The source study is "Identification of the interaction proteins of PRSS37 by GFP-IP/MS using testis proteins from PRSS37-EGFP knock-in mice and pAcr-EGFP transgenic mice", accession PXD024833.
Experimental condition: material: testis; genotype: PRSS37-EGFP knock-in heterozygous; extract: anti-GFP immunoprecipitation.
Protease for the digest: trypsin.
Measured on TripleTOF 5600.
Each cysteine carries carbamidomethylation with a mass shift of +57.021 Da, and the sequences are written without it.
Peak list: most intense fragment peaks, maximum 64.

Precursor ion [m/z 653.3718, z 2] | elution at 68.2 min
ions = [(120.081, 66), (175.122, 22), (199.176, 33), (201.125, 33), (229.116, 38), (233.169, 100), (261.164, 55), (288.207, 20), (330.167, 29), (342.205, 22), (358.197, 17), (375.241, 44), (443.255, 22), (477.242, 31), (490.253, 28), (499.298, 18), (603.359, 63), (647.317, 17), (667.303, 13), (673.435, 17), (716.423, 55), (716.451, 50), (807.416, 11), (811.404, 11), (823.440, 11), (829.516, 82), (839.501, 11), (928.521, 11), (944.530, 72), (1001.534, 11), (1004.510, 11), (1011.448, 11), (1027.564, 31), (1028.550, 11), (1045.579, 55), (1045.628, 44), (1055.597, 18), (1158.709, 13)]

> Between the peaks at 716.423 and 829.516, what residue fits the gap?
Observed 113.093, residue mass 113.084, matched to leucine or isoleucine (L/I).

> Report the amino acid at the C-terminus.
It is arginine (R).

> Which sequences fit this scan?
FLTDIILDSIR
Match confidence: 0.99

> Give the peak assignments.
- a2+, 233.17
- y7+, 829.52
- y8+, 944.53
- immonium F, 120.08
- y5+, 603.36
- b2+, 261.16
- y9+, 1045.58
- y6+, 716.42
- y3+, 375.24
- SI internal, 201.13
- b4+, 477.24
- y9-H2O+, 1027.56
- LTD internal, 330.17
- y4+, 490.25
- y1+, 175.12
- LTDI internal, 443.26
- DII internal, 342.21
- y2+, 288.21
- y9-NH3+, 1028.55

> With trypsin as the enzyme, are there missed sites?
Missed sites: 0.

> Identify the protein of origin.
BTB/POZ domain-containing protein KCTD19 (Kctd19, Q562E2), residues 827 to 837.

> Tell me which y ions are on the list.
y1, y2, y3, y4, y5, y6, y7, y8 and y9.

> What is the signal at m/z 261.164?
The m/z 261.164 peak is b2+, meaning the first 2 residues (FL), charge 1+.